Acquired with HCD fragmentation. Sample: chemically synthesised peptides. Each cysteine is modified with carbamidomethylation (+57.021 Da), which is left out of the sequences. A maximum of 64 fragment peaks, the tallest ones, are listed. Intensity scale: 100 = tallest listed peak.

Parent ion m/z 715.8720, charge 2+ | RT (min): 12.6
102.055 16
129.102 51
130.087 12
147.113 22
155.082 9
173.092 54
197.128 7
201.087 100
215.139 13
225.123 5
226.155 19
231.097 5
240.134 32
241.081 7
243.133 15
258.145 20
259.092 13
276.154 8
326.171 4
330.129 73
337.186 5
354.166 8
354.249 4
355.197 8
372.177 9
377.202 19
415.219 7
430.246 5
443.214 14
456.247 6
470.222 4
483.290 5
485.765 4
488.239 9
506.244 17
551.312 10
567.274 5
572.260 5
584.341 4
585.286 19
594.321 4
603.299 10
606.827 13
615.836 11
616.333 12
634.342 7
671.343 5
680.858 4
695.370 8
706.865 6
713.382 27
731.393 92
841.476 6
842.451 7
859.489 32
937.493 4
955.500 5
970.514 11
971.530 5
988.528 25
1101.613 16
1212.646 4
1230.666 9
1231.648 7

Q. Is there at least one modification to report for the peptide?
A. None.

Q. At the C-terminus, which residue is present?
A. Lysine, K.

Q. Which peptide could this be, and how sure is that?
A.
  AEELEKPKETEK (almost certain, 99%)

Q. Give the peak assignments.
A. 102.055 is Imm-E; 129.102 is y1-H2O+; 130.087 is y1-NH3+; 147.113 is y1+; 173.092 is a2+; 201.087 is b2+; 215.139 is internal EL-CO; 225.123 is internal EL-H2O; 226.155 is internal KP; 231.097 is internal ET; 241.081 is internal EE-H2O; 243.133 is internal EL; 258.145 is y2-H2O+; 259.092 is internal EE; 276.154 is y2+; 330.129 is b3+; 337.186 is internal EKP-H2O; 354.166 is internal EEL-H2O; 354.249 is internal KPK; 355.197 is internal EKP; 372.177 is internal EEL; 377.202 is y3+; 415.219 is a4+; 430.246 is y7++; 443.214 is b4+; 456.247 is internal PKET; 483.290 is internal EKPK; 485.765 is y8-H2O++; 488.239 is y4-H2O+; 506.244 is y4+; 551.312 is y9++; 572.260 is b5+; 585.286 is internal PKETE; 606.827 is y10-H2O++; 615.836 is y10++; 616.333 is y5-H2O+; 634.342 is y5+; 671.343 is y11-H2O++; 706.865 is precursor-H2O++; 713.382 is y6-H2O+; 731.393 is y6+; 841.476 is y7-H2O+; 842.451 is y7-NH3+; 859.489 is y7+; 970.514 is y8-H2O+; 988.528 is y8+; 1101.613 is y9+; 1212.646 is y10-H2O+; 1230.666 is y10+

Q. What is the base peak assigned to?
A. m/z 201.087 is b2+: the first 2 residues (AE), charge 1+.

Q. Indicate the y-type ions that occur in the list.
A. y1, y2, y3, y4, y5, y6, y7, y8, y9 and y10.

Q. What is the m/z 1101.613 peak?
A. m/z 1101.613, ion y9+, the last 9 residues (LEKPKETEK), charge 1+.

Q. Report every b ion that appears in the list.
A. b2, b3, b4 and b5.